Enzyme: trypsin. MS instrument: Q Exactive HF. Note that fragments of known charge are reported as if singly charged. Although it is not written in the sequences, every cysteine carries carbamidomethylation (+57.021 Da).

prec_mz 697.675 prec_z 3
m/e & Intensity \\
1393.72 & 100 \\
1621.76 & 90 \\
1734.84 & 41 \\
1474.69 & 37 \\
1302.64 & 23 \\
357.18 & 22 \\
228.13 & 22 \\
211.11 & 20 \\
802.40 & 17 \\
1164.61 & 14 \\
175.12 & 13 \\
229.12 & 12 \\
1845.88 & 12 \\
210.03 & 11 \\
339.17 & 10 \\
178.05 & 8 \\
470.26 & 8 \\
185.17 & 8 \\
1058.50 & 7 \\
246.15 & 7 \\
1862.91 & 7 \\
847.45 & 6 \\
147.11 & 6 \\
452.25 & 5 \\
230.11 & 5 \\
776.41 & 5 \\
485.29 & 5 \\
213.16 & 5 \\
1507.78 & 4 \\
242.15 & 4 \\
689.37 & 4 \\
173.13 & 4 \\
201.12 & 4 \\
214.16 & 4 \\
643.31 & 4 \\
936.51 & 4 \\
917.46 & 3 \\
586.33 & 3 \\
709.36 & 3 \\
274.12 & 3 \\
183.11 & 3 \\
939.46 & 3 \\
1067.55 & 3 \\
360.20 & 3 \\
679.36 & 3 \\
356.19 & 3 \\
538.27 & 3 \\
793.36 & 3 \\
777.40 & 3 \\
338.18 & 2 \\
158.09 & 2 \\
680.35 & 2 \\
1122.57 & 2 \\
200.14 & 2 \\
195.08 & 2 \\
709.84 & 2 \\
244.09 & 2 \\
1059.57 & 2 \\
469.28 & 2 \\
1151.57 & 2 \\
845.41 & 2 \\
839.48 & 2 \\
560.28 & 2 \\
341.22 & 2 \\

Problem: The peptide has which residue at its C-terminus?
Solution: Arginine (R)

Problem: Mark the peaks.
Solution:
175.12 y1
360.20 y3
560.28 y5
845.41 y7
538.27 y9²⁺
1302.64 y11
1474.69 y13
1621.76 y14
1734.84 y15
1862.91 y16
229.12 b2
357.18 b3
470.26 b4
1845.88 b16
158.09 y1-NH3
1058.50 y9-NH3
643.31 y11-NH3²⁺
211.11 b2-H2O
339.17 b3-H2O
452.25 b4-H2O
201.12 a2
200.14 int VQ-CO
214.16 int QI-CO
228.13 int VQ
242.15 int QI
244.09 int DQ
341.22 int VQI

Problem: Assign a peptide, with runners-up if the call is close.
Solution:
1. (+42.01)-SVQIFGDQVTEERAENAR 99%

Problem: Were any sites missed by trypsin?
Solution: 1, after R13.

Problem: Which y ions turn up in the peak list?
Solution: y1, y3, y5, y7, y9, y11, y13, y14, y15 and y16.

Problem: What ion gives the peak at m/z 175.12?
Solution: mz=175.12; ion=y1; description=the last residue (R), charge 1+

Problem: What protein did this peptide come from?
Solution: T-complex protein 1 subunit beta (CCT2, P39076, Saccharomyces cerevisiae), residues 2 to 19.